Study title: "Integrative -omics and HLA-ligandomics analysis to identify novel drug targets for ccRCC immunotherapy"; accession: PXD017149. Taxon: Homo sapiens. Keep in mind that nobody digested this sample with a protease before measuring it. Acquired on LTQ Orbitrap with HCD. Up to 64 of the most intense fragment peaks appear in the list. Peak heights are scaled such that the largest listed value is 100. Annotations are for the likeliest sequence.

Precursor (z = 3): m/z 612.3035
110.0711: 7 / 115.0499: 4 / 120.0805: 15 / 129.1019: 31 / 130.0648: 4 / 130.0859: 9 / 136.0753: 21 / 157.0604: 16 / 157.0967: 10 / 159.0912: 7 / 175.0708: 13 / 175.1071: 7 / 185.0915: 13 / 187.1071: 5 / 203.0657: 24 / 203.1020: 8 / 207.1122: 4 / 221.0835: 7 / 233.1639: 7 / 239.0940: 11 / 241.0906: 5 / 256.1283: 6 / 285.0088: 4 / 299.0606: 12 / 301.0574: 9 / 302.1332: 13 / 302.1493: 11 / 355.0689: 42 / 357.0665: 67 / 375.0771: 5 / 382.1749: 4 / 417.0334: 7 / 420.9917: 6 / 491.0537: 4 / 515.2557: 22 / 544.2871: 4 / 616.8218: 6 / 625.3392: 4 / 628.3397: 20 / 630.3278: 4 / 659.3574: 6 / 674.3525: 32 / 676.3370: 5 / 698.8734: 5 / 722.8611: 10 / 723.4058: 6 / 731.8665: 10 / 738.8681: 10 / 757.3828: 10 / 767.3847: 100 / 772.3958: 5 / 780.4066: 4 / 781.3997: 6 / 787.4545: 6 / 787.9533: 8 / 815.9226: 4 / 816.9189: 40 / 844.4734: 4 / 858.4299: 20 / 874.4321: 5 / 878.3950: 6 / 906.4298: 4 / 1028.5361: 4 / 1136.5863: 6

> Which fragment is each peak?
767.3847	b14^2+
816.9189	y15^2+
674.3525	y12^2+
129.1019	VG-CO internal
203.0657	b2
515.2557	y5
136.0753	Imm-Y
628.3397	y6
858.4299	y8
175.0708	a2
302.1332	b3
738.8681	y13^2+
157.0967	VG internal
757.3828	y7
878.3950	b8
874.4321	y16^2+
1028.5361	y10

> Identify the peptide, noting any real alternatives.
SDVGEYRAVTELGRPDA, probability 99%

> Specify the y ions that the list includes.
y5, y6, y7, y8, y10, y12, y13, y15 and y16.

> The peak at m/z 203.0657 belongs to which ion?
The signal at m/z 203.0657 corresponds to b2, namely the first 2 residues (SD), charge 1+.